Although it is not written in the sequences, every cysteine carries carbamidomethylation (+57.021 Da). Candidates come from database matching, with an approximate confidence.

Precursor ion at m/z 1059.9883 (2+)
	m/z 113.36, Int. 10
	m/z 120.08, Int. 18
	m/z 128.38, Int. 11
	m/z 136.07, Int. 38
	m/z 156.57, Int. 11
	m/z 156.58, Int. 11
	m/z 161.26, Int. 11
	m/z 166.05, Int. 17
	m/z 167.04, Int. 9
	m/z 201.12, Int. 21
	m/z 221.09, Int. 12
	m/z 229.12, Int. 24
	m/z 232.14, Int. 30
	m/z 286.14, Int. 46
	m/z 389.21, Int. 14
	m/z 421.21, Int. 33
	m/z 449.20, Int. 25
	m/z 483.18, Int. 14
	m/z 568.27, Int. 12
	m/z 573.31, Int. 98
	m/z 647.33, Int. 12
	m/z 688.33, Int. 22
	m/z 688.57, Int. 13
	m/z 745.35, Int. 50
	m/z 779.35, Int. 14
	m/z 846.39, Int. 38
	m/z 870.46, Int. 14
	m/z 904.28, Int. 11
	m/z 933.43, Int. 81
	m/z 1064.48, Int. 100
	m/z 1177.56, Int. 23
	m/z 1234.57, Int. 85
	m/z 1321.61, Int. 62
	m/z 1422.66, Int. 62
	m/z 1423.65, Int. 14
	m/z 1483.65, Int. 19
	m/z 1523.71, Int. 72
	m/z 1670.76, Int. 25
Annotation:
* 232.14 = y2
* 573.31 = y6
* 688.33 = y7
* 745.35 = y8
* 846.39 = y9
* 933.43 = y10
* 1064.48 = y11
* 1177.56 = y12
* 1234.57 = y13
* 1321.61 = y14
* 1422.66 = y15
* 1523.71 = y16
* 1670.76 = y17
* 229.12 = b2
* 286.14 = b3
* 449.20 = b4
* 201.12 = a2
* 421.21 = a4
* 221.09 = int GY
* 120.08 = imm F
* 136.07 = imm Y
Leading candidate: DLGYFTTSGLMSTGN(+0.98)GANVGR
P(correct): 98%
Monoisotopic mass: 2117.9688 Da; Error: -3.2 ppm; Explained intensity: 82%; From protein: Acyl-coenzyme A oxidase (LOC116288718, A0A6P8HFP9); Residues: 616-636; Order not shown by the fragments: D1-L2, G16-V19, G20-R21

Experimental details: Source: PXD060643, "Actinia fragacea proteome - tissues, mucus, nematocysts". Taxonomy: Actinia fragacea. Conditions of this sample: extract: SDT buffer protein extract, trypsin digest. Enzyme: trypsin. The peptides were measured on Q Exactive HF.